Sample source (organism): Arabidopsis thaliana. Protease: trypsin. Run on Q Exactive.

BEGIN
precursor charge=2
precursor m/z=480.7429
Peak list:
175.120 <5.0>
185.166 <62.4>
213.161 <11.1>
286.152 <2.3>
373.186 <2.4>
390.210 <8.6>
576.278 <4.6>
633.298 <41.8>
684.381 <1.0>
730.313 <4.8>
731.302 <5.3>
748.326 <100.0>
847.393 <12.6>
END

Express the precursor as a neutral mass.
From (m/z − 1.00728) × 2 we get 959.471 Da.

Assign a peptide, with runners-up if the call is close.
LVDGGESQR - 0.99

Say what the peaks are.
175.120: y1; 390.210: y3; 576.278: y5; 633.298: y6; 748.326: y7; 847.393: y8; 213.161: b2; 286.152: y2-NH3; 373.186: y3-NH3; 730.313: y7-H2O; 731.302: y7-NH3; 185.166: a2